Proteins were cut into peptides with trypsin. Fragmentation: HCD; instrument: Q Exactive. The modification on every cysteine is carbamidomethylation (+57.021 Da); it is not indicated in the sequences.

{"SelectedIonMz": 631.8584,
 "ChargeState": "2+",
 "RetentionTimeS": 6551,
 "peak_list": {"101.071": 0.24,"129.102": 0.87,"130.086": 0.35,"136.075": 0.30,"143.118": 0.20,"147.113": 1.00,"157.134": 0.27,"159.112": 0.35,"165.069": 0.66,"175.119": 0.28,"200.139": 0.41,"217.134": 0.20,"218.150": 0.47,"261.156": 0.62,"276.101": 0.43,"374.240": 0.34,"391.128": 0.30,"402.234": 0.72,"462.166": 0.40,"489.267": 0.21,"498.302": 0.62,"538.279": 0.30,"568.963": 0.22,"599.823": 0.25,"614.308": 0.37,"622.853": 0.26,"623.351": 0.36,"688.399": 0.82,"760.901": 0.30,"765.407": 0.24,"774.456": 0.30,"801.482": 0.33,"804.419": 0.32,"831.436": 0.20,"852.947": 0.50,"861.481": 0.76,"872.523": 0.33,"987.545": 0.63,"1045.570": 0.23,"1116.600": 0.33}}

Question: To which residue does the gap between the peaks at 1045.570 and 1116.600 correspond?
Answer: gap=71.030; residue=alanine (A); residue mass=71.037

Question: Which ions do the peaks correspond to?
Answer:
147.113	y1 +K
218.150	y2 +A
402.234	y4 +PS
489.267	y5 +S
765.407	y7 +IY
498.302	b4
774.456	b6 +IY
861.481	b7 +S
1045.570	b9 +PS
1116.600	b10 +A
129.102	y1-H2O
130.086	y1-NH3
200.139	y2-H2O
622.853	parent-H2O^2+
623.351	parent-NH3^2+
136.075	Imm-Y

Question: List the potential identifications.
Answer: RIIDIYSPSAK [99%]
Apparently also in the isolation window: M(ox)QDAITNVINK, 2+, precursor 631.82. Ions: y2 261.156, b2 276.101, y3 374.240, b3 391.128, b4 462.166, y6 688.399, y7 801.482, y8 872.523, y9 987.545